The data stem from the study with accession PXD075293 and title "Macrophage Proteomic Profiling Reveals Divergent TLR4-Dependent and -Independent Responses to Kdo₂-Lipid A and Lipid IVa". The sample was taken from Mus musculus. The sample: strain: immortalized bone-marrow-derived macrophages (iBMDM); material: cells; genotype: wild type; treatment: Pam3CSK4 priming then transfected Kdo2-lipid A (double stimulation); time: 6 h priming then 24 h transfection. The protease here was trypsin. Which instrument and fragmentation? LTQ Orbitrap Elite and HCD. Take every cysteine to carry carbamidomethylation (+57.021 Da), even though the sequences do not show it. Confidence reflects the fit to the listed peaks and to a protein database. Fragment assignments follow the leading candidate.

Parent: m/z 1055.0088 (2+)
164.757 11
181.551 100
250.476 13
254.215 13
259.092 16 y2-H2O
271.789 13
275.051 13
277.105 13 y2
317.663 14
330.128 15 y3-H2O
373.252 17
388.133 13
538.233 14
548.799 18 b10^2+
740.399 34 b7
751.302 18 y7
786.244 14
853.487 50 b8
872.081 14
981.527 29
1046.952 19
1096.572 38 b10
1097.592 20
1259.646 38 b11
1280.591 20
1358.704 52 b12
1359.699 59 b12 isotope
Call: RAEAQALLQDYVSTQSAEE (prob. 0.90)
Molecular formula: C88H141N25O35
Monoisotopic mass: 2108.0022 Da
Explained intensity: 51%
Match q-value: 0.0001